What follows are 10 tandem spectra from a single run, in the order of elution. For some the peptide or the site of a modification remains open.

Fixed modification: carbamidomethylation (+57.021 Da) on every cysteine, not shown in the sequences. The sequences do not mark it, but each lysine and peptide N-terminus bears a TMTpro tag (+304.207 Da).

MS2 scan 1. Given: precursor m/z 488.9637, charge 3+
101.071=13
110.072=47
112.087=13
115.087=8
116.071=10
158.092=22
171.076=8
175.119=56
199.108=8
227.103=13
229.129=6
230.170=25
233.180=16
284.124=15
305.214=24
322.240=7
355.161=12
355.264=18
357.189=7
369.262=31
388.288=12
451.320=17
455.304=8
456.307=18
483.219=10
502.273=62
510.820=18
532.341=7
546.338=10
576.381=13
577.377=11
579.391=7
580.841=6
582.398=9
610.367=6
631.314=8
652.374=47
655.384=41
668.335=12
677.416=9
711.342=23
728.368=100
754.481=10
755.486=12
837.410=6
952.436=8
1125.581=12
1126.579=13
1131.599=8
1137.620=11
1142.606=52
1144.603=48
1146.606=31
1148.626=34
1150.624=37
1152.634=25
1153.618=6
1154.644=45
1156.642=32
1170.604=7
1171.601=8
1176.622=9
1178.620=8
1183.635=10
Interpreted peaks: y7 728.37 | y5 502.27 | y1 175.12 | b1++ 369.26 | cleaved tag 305.21 | y7-NH3 711.34 | y1-NH3 158.09 | b4++ 510.82 | PEG internal 284.12 | immonium R-NH3 112.09 | immonium Q 101.07 | PEGA internal 355.16 | b5++ 546.34 | PEGAQ internal 483.22 | y6 631.31 | y3-NH3 357.19 | y2-NH3 229.13 | b6++ 610.37
First choice: KPEGAQAR (99%)
Monoisotopic mass: 1463.8706 Da
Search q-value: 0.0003
Source protein: Alpha-taxilin (TXLNA, P40222)
Order not shown by the fragments: none

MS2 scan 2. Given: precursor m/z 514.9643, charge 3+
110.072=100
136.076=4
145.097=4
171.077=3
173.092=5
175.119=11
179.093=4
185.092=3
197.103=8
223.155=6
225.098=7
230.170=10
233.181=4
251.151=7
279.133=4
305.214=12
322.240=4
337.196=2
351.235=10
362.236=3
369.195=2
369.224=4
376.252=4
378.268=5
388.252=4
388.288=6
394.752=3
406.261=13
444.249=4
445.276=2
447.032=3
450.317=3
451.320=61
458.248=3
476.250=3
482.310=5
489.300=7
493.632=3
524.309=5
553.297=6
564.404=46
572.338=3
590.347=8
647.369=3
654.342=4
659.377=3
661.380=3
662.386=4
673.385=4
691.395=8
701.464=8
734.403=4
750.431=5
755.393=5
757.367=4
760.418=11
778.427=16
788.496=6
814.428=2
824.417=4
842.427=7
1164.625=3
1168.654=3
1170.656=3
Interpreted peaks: immonium H 110.07 | y1 451.32 | y2 564.40 | b5-CH4SO 778.43 | b1 406.26 | cleaved tag 305.21 | y3++ 351.24 | b4-CH4SO 691.40 | SH-CO internal 197.10 | y3 701.46 | b3-CH4SO 590.35 | SH internal 225.10 | b5 842.43 | b2-CH4SO 489.30 | HL internal 251.15 | y4 788.50 | b2 553.30 | HL-CO internal 223.16 | a1 378.27 | b4 755.39 | b3 654.34 | b5-H2O 824.42 | precursor-CH4SO+++ 493.63 | y4++ 394.75 | y5++ 445.28 | a5 814.43
First choice: TM(+15.99)TTSHLK (99%)
Monoisotopic mass: 1541.8733 Da
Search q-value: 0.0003
Source protein: Dr1-associated corepressor (DRAP1, Q14919)
Order not shown by the fragments: none

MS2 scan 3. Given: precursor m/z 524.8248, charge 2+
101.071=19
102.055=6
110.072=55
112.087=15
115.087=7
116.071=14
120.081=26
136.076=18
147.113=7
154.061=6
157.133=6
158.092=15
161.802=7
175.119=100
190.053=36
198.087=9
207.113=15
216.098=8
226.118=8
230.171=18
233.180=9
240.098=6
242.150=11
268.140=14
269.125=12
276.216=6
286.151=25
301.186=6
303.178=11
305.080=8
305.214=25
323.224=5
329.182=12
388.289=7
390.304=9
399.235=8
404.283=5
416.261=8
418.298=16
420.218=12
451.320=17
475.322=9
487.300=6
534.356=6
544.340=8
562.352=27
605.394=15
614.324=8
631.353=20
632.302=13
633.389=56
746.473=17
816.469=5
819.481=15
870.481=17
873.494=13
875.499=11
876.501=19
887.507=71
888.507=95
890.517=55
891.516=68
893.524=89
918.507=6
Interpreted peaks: y1 175.12 | b4 633.39 | b3 562.35 | y2-NH3 286.15 | cleaved tag 305.21 | y6 631.35 | immonium Q 101.07 | b5 746.47 | b1 418.30 | immonium R-NH3 112.09 | a4 605.39 | y1-NH3 158.09 | GSAI internal 329.18 | y2 303.18 | a1 390.30 | b2 475.32 | GSA-H2O internal 198.09 | y3 416.26 | y3-NH3 399.24 | GSA internal 216.10 | y6-NH3 614.32 | b3-H2O 544.34 | y4 487.30 | a3 534.36
First choice: IGSAIQR (99%)
Monoisotopic mass: 1047.6361 Da
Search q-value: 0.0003
Source protein: Protein cereblon (CRBN, Q96SW2)
Order not shown by the fragments: none

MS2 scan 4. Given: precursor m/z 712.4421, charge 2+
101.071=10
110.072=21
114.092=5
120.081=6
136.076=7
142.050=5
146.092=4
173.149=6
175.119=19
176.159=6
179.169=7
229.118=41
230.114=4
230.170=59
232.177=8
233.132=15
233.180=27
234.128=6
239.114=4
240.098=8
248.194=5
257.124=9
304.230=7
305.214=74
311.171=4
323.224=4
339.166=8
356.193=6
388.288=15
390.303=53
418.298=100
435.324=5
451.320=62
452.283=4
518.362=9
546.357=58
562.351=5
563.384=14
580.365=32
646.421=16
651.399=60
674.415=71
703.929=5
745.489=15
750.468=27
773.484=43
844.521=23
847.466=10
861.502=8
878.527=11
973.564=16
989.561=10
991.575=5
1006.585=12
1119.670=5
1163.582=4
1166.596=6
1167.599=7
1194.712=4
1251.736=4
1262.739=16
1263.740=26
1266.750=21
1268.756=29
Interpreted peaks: b1 418.30 | cleaved tag 305.21 | b3 674.42 | y1 451.32 | y3 651.40 | b2 546.36 | a1 390.30 | b4 773.48 | y2 580.37 | y4 750.47 | b5 844.52 | a3 646.42 | b6 973.56 | a4 745.49 | y6 1006.59 | y5 878.53 | immonium Q 101.07 | y6-NH3 989.56 | QQ internal 257.12 | a2 518.36 | y5-NH3 861.50 | QQV internal 356.19 | y2-H2O 562.35 | precursor-NH3++ 703.93
First choice: LQQVAEK (99%)
Monoisotopic mass: 1422.8692 Da
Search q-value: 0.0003
Source protein: UDP-N-acetylhexosamine pyrophosphorylase (UAP1, Q16222)
Order not shown by the fragments: none

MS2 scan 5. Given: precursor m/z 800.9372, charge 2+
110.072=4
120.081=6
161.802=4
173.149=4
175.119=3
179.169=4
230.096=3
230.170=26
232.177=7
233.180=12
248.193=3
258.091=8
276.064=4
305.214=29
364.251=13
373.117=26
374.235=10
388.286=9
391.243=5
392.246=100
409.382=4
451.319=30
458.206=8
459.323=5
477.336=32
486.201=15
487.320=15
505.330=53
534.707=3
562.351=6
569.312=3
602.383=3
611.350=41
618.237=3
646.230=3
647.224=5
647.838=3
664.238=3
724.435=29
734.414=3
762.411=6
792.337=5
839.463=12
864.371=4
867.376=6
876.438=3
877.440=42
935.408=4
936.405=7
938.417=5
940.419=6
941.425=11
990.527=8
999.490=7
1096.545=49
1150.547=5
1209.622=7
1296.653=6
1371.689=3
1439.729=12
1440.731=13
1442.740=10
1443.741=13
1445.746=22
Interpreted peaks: b1 392.25 | b2 505.33 | y6 1096.55 | b5 877.44 | y2 611.35 | a2 477.34 | y1 451.32 | y3 724.44 | cleaved tag 305.21 | PCD internal 373.12 | b2-H2O 487.32 | LPCD internal 486.20 | a1 364.25 | y4 839.46 | b6 990.53 | PC internal 258.09 | y7 1209.62 | y5 999.49 | b4 762.41 | b7 1150.55 | CD internal 276.06 | PCDIC internal 646.23 | b3 602.38 | a4 734.41 | PC-CO internal 230.10
First choice: SLPCDICK (99%)
Monoisotopic mass: 1599.8610 Da
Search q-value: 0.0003
Source protein: Prosaposin (PSAP, P07602)
Order not shown by the fragments: none

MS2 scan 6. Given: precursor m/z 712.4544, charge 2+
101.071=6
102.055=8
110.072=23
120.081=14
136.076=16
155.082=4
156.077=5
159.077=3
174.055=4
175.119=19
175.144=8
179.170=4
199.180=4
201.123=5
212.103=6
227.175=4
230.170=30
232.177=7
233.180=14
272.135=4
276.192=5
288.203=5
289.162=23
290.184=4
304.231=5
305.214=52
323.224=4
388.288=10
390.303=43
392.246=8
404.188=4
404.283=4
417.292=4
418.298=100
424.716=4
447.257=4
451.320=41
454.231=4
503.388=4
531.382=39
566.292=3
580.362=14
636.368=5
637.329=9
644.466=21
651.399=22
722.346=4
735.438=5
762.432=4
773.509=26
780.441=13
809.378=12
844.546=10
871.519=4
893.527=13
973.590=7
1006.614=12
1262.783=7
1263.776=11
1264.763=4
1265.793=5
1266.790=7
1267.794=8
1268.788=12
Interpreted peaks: b1 418.30 | cleaved tag 305.21 | a1 390.30 | y1 451.32 | b2 531.38 | b4 773.51 | y3 651.40 | b3 644.47 | y2 580.36 | y4 780.44 | y5 893.53 | y6 1006.61 | b5 844.55 | immonium E 102.06 | b6 973.59 | a2 503.39 | LL-CO internal 199.18 | LL internal 227.18 | y4-H2O 762.43
First choice: LLLEAEK (75%); alternatively IILEAEK (25%)
The I/L forms fit the peaks equally well.

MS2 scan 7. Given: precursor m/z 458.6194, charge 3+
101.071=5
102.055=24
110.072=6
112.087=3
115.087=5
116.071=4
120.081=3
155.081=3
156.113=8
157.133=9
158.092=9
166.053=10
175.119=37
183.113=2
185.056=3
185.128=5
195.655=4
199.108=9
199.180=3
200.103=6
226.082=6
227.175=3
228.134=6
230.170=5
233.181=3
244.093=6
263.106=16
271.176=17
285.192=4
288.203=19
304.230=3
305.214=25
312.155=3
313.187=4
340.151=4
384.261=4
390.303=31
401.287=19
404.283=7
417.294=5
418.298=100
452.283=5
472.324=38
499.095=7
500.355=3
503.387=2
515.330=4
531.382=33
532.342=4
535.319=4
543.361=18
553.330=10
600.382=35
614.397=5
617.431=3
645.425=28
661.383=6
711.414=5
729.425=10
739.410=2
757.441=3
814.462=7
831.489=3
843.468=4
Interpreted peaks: b1 418.30 | y4 472.32 | y1 175.12 | y6 600.38 | b2 531.38 | a1 390.30 | b3 645.43 | cleaved tag 305.21 | immonium E 102.06 | y2 288.20 | y3 401.29 | y5 543.36 | y2-NH3 271.18 | y7 729.43 | y1-NH3 158.09 | AI-CO internal 157.13 | b5-NH3 814.46 | NE-H2O internal 226.08 | IN internal 228.13 | GAA internal 200.10 | NE internal 244.09 | AI internal 185.13 | y7-H2O 711.41 | y8 843.47 | GAAI internal 313.19 | y3-NH3 384.26 | a3 617.43 | immonium R-NH3 112.09 | IL internal 227.18 | IL-CO internal 199.18 | b4-NH3 757.44 | b5 831.49 | a2 503.39
First choice: IINEGAAILR (99%)
Monoisotopic mass: 1372.8363 Da
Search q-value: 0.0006
Source protein: Serine/threonine-protein phosphatase 2B catalytic subunit beta isoform (PPP3CB, P16298)
Order not shown by the fragments: none

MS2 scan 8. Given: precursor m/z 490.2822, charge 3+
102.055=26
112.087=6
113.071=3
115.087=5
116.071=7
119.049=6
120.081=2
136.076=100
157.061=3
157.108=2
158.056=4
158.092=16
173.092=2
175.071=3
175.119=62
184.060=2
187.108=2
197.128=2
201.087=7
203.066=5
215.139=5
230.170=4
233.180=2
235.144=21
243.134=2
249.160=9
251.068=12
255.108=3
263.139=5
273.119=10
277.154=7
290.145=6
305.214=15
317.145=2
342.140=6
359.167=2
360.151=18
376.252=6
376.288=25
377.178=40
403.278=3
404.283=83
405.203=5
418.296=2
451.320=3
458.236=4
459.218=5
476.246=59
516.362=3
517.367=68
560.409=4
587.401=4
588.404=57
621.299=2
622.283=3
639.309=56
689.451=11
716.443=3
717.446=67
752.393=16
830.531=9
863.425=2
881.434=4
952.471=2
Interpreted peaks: immonium Y 136.08 | b1 404.28 | b2 517.37 | b4 717.45 | y1 175.12 | y4 476.25 | b3 588.40 | y5 639.31 | y3 377.18 | immonium E 102.06 | a1 376.29 | YV-CO internal 235.14 | y3-NH3 360.15 | y6 752.39 | y1-NH3 158.09 | cleaved tag 305.21 | a4 689.45 | y2-NH3 273.12 | b5 830.53 | LY-CO internal 249.16 | AE internal 201.09 | LY internal 277.15 | immonium R-NH3 112.09 | y2 290.15 | SD internal 203.07 | EL-CO internal 215.14 | y4-NH3 459.22 | YV internal 263.14 | a3 560.41 | y4-H2O 458.24 | y7 881.43 | SD-CO internal 175.07 | y5-NH3 622.28 | EL internal 243.13 | y7-H2O 863.43 | AE-CO internal 173.09 | VS internal 187.11 | y5-H2O 621.30 | y8 952.47 | y1-H2O 157.11 | y3-H2O 359.17
First choice: VLAELYVSDR (99%)
Monoisotopic mass: 1467.8258 Da
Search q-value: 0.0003
Source protein: Asparagine--tRNA ligase, cytoplasmic (NARS1, O43776)
Order not shown by the fragments: none

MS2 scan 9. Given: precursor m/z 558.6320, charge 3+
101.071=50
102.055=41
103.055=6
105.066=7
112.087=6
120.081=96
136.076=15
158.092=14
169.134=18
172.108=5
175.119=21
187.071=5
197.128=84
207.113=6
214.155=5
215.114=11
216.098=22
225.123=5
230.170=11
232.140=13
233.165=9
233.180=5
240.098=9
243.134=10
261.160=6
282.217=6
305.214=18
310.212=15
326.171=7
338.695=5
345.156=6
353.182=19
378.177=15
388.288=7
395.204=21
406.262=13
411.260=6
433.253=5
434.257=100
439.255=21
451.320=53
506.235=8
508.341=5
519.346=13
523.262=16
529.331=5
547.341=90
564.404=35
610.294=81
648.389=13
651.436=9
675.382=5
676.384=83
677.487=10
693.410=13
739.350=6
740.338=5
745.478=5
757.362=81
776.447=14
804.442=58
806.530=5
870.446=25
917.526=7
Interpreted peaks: b1 434.26 | immonium F 120.08 | b2 547.34 | b3 676.38 | y5 610.29 | y6 757.36 | b4 804.44 | immonium Q 101.07 | immonium E 102.06 | y7 870.45 | SQ internal 216.10 | y3 395.20 | y1 175.12 | cleaved tag 305.21 | y4 523.26 | y3-NH3 378.18 | immonium Y 136.08 | y1-NH3 158.09 | a4 776.45 | y2 232.14 | a2 519.35 | a1 406.26 | a3 648.39 | y2-NH3 215.11 | LE internal 243.13 | LF-CO internal 233.17 | y4-NH3 506.24 | b5 917.53 | y6-H2O 739.35 | immonium R-NH3 112.09 | LF internal 261.16 | LE-H2O internal 225.12 | y6-NH3 740.34 | b2-H2O 529.33
First choice: ELEQLFSQYGR (99%)
Monoisotopic mass: 1672.8745 Da
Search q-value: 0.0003
Order not shown by the fragments: none

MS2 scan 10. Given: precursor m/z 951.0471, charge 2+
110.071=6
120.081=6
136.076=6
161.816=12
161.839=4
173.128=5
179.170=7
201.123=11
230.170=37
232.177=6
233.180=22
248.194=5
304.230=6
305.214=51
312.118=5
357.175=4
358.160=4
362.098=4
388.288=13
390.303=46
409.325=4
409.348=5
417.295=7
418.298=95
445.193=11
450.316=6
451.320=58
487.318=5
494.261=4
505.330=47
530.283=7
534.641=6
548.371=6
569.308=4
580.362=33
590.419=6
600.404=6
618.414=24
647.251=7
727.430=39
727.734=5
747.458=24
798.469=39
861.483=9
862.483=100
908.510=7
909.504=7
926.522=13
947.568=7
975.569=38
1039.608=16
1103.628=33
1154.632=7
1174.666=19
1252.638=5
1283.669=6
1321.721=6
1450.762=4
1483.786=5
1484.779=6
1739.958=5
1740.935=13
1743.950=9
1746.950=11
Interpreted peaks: b5 862.48 | b1 418.30 | y1 451.32 | cleaved tag 305.21 | b2 505.33 | a1 390.30 | y4 798.47 | y3 727.43 | b6 975.57 | b7 1103.63 | y2 580.36 | b3 618.41 | b4 747.46 | b8 1174.67 | y6 1039.61 | y5 926.52 | SL internal 201.12 | SLED internal 445.19 | a6 947.57 | y7 1154.63 | y5-NH3 909.50 | y5-H2O 908.51 | a3 590.42 | b3-H2O 600.40 | immonium F 120.08 | b9 1321.72 | y10 13C 1484.78 | y8 1283.67 | SL-CO internal 173.13 | y10 1483.79 | b2-H2O 487.32 | y7-NH3++ 569.31 | b10 1450.76 | DIQ internal 357.18 | LED internal 358.16
First choice: ISLEDIQAFEK (99%)
Monoisotopic mass: 1900.0803 Da
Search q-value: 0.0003
Source protein: DnaJ homolog subfamily C member 9 (DNAJC9, Q8WXX5)
Order not shown by the fragments: none

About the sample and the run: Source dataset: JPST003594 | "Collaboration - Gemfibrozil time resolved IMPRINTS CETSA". Species sampled: Homo sapiens. PC3 cells treated with gemfibrozil or DMSO, heat-challenged at several temperatures, soluble proteins digested, TMT16 labelled and pooled per temperature, fractionated offline, analysed on a Q Exactive. Sample details: strain: PC3; fraction: 12. Enzyme used for proteolysis: trypsin. The mass spectrometer used was Q Exactive, with HCD as the fragmentation method.